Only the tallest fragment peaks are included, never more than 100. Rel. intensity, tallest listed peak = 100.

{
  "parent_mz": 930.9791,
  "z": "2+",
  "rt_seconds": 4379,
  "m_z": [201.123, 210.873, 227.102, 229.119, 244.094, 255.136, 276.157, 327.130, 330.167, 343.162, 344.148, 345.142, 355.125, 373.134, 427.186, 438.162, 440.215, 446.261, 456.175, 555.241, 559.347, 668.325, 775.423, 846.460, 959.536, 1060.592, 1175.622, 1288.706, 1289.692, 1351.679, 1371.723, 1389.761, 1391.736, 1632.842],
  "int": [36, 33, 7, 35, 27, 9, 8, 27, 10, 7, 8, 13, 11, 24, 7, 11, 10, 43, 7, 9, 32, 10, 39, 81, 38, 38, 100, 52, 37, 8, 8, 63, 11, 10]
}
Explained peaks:
- y2 +EK, 276.157
- y4 +GL, 446.261
- y5 +L, 559.347
- y7 +SE, 775.423
- y8 +A, 846.460
- y9 +I, 959.536
- y10 +T, 1060.592
- y11 +D, 1175.622
- y12 +L, 1288.706
- y13 +T, 1389.761
- y16 +DGA, 1632.842
- b2 +VE, 229.119
- b3 +D, 344.148
- b6-H2O, 555.241
- b7-H2O, 668.325
- a2, 201.123
- internal DGA, 244.094
- internal TLD, 330.167
- internal DGAT, 345.142
- internal EDGA, 373.134
Possible peptides:
1. VEDGATLDTIASELGLEK 99%
Modifications: none
Error: +3.9 ppm
Matched intensity: 78%
Measured neutral mass: 1859.944 Da
Order not shown by the fragments: V1-E2, G4-A5, S12-E13, G15-L16, E17-K18

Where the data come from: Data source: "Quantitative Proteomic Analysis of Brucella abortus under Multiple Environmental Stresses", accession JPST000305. Sample species: Brucella abortus. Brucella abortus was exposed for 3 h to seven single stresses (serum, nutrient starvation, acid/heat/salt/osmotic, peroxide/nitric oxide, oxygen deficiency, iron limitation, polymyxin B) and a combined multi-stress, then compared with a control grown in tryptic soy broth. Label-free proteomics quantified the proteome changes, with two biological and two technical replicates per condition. Experimental condition: strain: 104-M; material: cells. Protease used: trypsin. The spectra were recorded on Q Exactive.